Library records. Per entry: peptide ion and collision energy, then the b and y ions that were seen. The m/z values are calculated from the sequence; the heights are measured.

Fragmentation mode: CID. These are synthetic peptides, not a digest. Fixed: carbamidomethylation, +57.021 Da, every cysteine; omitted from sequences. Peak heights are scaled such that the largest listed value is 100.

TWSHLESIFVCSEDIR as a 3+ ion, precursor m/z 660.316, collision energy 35
202.119 1 y_3++
266.640 1 y_4++
288.134 22 b_2+
288.203 22 y_2+
310.156 2 y_5++
313.158 2 b_5++
375.166 3 b_3+
390.171 28 y_6++
403.230 13 y_3+
421.196 1 b_7++
439.705 43 y_7++
477.738 7 b_8++
512.225 7 b_4+
513.240 49 y_8++
532.273 32 y_4+
551.272 46 b_9++
600.806 93 b_10++
613.298 6 y_10++
619.305 65 y_5+
625.309 7 b_5+
680.821 16 b_11++
724.337 14 b_12++
734.361 3 y_12++
754.352 6 b_6+
779.335 100 y_6+
788.859 5 b_13++
802.891 3 y_13++
841.384 7 b_7+
846.406 34 y_14++
878.404 39 y_7+
902.914 7 b_15++
939.446 1 y_15++
954.468 36 b_8+
1025.472 15 y_8+
1101.536 28 b_9+
1138.556 1 y_9+
1200.605 20 b_10+
1225.588 1 y_10+

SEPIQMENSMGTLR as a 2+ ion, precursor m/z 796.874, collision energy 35
288.203 1 y_2+
314.135 1 b_3+
389.251 1 y_3+
389.697 1 y_7++
427.219 1 b_4+
446.272 5 y_4+
454.219 1 y_8++
555.277 2 b_5+
577.313 2 y_5+
583.768 1 y_10++
640.310 1 y_11++
664.345 3 y_6+
686.318 2 b_6+
688.837 100 y_12++
753.358 1 y_13++
778.388 5 y_7+
815.360 1 b_7+
907.430 6 y_8+
929.403 1 b_8+
1016.435 1 b_9+
1038.471 9 y_9+
1147.476 2 b_10+
1166.529 7 y_10+
1204.497 1 b_11+
1279.613 1 y_11+
1305.545 1 b_12+
1376.666 2 y_12+
1418.629 1 b_13+

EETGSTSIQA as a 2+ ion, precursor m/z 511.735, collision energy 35
218.114 58 y_2+
259.092 13 b_2+
331.198 32 y_3+
360.140 11 b_3+
417.162 20 b_4+
418.230 70 y_4+
504.194 43 b_5+
519.277 18 y_5+
605.241 82 b_6+
606.309 22 y_6+
663.331 12 y_7+
692.273 46 b_7+
764.378 30 y_8+
805.357 100 b_8+
893.421 5 y_9+
933.416 19 b_9+

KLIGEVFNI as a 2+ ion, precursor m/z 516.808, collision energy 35
242.186 12 b_2+
246.145 45 y_2+
271.171 1 b_5++
355.270 53 b_3+
393.213 41 y_3+
394.239 8 b_7++
412.292 7 b_4+
451.261 59 b_8++
492.282 94 y_4+
541.334 100 b_5+
621.324 5 y_5+
640.403 49 b_6+
678.346 45 y_6+
787.471 76 b_7+
791.430 21 y_7+
901.514 71 b_8+
904.514 5 y_8+

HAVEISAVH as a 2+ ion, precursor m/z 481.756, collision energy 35
156.077 52 y_1+
207.111 1 y_4++
209.103 70 b_2+
219.111 1 b_4++
255.145 12 y_2+
275.653 1 b_5++
308.172 14 b_3+
326.182 5 y_3+
328.174 1 y_6++
354.687 1 b_7++
377.708 1 y_7++
404.222 2 b_8++
413.214 10 y_4+
413.227 10 y_8++
437.214 12 b_4+
526.298 13 y_5+
550.298 10 b_5+
637.330 11 b_6+
655.341 30 y_6+
708.367 24 b_7+
754.409 92 y_7+
807.436 100 b_8+
825.446 35 y_8+

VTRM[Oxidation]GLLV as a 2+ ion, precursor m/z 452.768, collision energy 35
201.123 3 b_2+
231.170 21 y_2+
281.144 1 b_5++
337.686 5 b_6++
357.224 3 b_3+
394.228 100 b_7++
401.276 1 y_4+
403.234 3 y_7++
504.260 2 b_4+
548.311 2 y_5+
561.281 1 b_5+
674.365 41 b_6+
704.412 11 y_6+
787.449 30 b_7+
805.460 4 y_7+

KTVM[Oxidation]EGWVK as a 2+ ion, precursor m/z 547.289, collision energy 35
230.150 4 b_2+
238.631 1 b_4++
245.145 1 y_4++
246.181 8 y_2+
329.218 3 b_3+
331.663 1 b_6++
383.184 1 y_6++
424.702 4 b_7++
432.261 6 y_3+
432.718 6 y_7++
474.236 2 b_8++
476.254 2 b_4+
483.242 2 y_8++
489.282 20 y_4+
605.296 10 b_5+
618.325 11 y_5+
662.318 4 b_6+
765.360 18 y_6+
848.397 25 b_7+
864.428 42 y_7+
947.466 71 b_8+
965.476 100 y_8+

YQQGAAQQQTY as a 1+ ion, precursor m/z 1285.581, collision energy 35
411.187 3 y_3+
420.188 7 b_3+
477.209 1 b_4+
539.246 13 y_4+
548.246 10 b_5+
619.283 23 b_6+
667.305 30 y_5+
738.342 22 y_6+
747.342 56 b_7+
809.379 5 y_7+
866.400 40 y_8+
875.401 84 b_8+
994.459 88 y_9+
1003.459 94 b_9+
1104.507 100 b_10+
1122.517 4 y_10+

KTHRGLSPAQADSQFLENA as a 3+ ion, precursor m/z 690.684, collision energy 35
204.098 2 y_2+
230.150 1 b_2+
262.159 1 b_4++
333.140 3 y_3+
347.211 1 b_6++
367.209 1 b_3+
390.727 4 b_7++
439.254 1 b_8++
446.225 2 y_4+
474.772 2 b_9++
523.310 1 b_4+
538.802 7 b_10++
574.320 7 b_11++
580.331 18 b_5+
593.293 3 y_5+
631.834 17 b_12++
675.350 8 b_13++
693.415 1 b_6+
721.352 1 y_6+
739.379 18 b_14++
780.448 2 b_7+
808.384 3 y_7+
812.913 41 b_15++
852.421 2 y_16++
869.455 67 b_16++
920.950 2 y_17++
923.411 2 y_8+
933.977 100 b_17++
948.537 1 b_9+
971.474 5 y_18++
994.448 3 y_9+
1076.596 1 b_10+
1122.506 1 y_10+
1147.633 1 b_11+
1193.543 1 y_11+
1262.660 1 b_12+
1290.596 1 y_12+
1377.628 1 y_13+
1477.751 1 b_14+
1547.734 1 y_15+